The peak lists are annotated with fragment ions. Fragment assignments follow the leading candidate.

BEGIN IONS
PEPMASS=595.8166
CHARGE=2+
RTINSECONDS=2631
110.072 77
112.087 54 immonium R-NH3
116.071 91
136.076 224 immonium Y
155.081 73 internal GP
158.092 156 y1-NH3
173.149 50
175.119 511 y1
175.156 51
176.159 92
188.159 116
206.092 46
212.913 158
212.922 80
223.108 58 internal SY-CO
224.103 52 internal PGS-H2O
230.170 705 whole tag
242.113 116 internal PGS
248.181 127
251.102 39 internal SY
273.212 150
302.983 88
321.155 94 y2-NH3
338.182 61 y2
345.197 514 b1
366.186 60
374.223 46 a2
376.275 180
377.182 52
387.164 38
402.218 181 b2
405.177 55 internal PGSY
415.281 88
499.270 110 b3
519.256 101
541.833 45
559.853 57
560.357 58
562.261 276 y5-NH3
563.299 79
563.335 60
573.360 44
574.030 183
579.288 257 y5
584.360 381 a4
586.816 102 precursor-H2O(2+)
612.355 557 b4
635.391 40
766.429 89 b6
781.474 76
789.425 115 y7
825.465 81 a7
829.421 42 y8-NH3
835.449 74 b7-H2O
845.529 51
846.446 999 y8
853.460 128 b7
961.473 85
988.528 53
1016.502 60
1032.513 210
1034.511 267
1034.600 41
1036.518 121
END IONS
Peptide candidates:
* [TMT6plex]-DGPLPGSYR: 99%
Mods: a TMT 6/10/11-plex tag on the N-terminus
Precursor error: -9.0 ppm
Explained intensity: 66%
Bonds covered: 7 of 8
From protein: Carbonic anhydrase 1 (CA1, P00917)
Position in protein: 82-90
Taxon: Equus caballus
Measured neutral mass: 1189.619 Da
Stretches of unproven order: P5-G6

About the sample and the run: The sample comes from Equus caballus. Sample details: strain: Warmblood; material: gluteus medius muscle; mixed groups: myofibrillar myopathy and control horses in one TMT10 set; extract: RIPA buffer protein extract, tryptic peptides. The protease used was trypsin. Run on Q Exactive HF.